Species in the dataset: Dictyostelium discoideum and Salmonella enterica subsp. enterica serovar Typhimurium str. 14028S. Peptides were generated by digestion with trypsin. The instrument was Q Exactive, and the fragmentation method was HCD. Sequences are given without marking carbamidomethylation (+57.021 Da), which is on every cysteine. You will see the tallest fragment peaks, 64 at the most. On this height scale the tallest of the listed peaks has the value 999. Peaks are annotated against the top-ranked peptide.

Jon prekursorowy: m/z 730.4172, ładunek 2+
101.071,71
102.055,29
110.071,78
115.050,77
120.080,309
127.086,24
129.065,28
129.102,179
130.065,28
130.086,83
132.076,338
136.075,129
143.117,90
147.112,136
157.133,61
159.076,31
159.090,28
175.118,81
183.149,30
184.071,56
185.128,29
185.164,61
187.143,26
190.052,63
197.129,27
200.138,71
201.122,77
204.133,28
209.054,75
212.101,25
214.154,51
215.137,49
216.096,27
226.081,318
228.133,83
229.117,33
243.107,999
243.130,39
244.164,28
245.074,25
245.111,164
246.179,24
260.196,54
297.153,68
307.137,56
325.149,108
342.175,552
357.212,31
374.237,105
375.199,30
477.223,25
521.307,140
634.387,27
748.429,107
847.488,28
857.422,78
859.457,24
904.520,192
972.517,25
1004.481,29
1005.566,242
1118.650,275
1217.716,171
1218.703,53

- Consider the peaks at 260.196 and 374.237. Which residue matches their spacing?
  gap=114.041; residue=asparagine (N); residue mass=114.043

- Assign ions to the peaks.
  m/z 147.112: y1
m/z 260.196: y2
m/z 374.237: y3
m/z 521.307: y4
m/z 634.387: y5
m/z 748.429: y6
m/z 904.520: y8
m/z 1005.566: y9
m/z 1118.650: y10
m/z 1217.716: y11
m/z 243.107: b2
m/z 342.175: b3
m/z 129.102: y1-H2O
m/z 130.086: y1-NH3
m/z 357.212: y3-NH3
m/z 226.081: b2-NH3
m/z 325.149: b3-NH3
m/z 159.076: int. TG
m/z 187.143: int. LT-CO
m/z 197.129: int. LT-H2O
m/z 200.138: int. QV-CO
m/z 215.137: int. LT
m/z 228.133: int. QV
m/z 375.199: int. NIF
m/z 101.071: immonium Q
m/z 120.080: immonium F

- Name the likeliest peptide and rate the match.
  - NQVLTGVNIFNLK (near certain)

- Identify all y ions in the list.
  y1, y2, y3, y4, y5, y6, y8, y9, y10 and y11.

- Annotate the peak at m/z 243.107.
  The ion at m/z 243.107 is b2, corresponding to the first 2 residues (NQ), charge 1+.

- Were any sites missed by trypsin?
  Zero missed sites.

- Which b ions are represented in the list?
  b2 and b3.